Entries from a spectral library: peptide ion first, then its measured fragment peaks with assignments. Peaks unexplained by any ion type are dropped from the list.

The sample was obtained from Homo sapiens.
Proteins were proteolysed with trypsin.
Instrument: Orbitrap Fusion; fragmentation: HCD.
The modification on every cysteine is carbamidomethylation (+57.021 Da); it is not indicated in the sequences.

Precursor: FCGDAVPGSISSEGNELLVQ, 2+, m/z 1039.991
130.0499 2 y1-NH3
147.0765 12 y1
246.1449 22 y2
308.1062 1 b2
333.0865 1 int. CGD
343.1610 1 int. GDAV
359.2292 7 y3
404.1246 1 int. CGDA
472.3137 3 y4
480.1552 4 b4
533.1815 1 b5-H2O
551.1926 6 b5
622.2667 11 a6
632.2513 7 b6-H2O
650.2612 100 b6
772.4208 2 y7
804.3361 4 b8
891.3665 3 b9
901.4622 2 y8
986.4442 1 b10-H2O
1004.4524 9 b10
1075.5275 6 y10
1091.4823 3 b11
1178.5200 2 b12
1188.6101 2 y11
1307.5608 2 b13
1332.6652 1 y13
1411.7130 1 y14-H2O
1412.6993 1 y14-NH3
1429.7179 49 y14
1528.7861 1 y15
1720.7399 2 b17
1833.8339 3 b18
Confidence: confident